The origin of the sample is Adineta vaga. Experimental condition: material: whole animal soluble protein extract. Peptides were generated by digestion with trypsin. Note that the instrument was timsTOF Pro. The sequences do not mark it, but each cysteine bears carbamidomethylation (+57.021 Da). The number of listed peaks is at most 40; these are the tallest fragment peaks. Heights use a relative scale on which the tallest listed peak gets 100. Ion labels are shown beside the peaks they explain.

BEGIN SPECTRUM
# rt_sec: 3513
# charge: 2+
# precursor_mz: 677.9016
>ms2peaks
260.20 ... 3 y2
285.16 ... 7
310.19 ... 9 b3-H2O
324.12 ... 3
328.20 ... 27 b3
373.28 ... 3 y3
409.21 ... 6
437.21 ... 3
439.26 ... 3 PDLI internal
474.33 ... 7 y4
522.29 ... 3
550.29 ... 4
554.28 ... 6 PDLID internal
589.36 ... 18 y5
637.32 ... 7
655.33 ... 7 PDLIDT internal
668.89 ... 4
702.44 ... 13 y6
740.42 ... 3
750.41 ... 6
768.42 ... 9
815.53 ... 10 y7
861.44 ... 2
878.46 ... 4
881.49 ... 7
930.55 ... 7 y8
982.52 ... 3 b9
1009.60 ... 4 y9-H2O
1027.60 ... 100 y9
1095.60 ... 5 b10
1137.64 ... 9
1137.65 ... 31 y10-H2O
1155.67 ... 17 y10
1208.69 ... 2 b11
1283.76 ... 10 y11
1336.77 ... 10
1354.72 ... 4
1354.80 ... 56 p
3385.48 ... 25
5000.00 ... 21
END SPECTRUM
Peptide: AKQPDLIDTILK, almost certain, 99%
Formula: C61H107N15O19 | Theoretical neutral mass: 1353.7868 Da | Error: +1.4 ppm | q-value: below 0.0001